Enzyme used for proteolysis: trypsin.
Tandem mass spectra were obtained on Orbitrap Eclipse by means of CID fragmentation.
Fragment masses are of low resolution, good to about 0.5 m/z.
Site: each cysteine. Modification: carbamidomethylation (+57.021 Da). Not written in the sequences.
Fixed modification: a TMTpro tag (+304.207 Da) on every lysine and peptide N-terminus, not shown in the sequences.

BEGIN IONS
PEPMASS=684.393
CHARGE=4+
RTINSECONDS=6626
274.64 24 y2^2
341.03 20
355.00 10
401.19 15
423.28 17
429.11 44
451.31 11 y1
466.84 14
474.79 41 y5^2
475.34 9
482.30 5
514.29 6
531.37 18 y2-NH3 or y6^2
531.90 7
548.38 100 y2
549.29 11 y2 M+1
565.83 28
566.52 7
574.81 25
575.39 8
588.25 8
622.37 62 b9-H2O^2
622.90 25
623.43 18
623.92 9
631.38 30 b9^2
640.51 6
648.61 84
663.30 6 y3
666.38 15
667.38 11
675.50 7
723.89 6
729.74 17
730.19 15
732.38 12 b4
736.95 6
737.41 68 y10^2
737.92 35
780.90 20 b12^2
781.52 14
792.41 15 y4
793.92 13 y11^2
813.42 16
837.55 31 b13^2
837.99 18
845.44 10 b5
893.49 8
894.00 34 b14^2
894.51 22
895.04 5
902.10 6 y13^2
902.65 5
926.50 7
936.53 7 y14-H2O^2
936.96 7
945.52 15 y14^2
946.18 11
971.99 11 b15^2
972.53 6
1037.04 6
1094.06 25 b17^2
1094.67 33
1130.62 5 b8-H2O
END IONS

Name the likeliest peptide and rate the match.
IADQISDTILDALLREDPK
Conf.: very strong, 99%

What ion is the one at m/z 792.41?
The signal at m/z 792.41 is annotated y4: the last 4 residues (EDPK), charge 1+.

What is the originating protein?
S-adenosylmethionine synthase (metK, A0A291Q450), residues 19 to 37.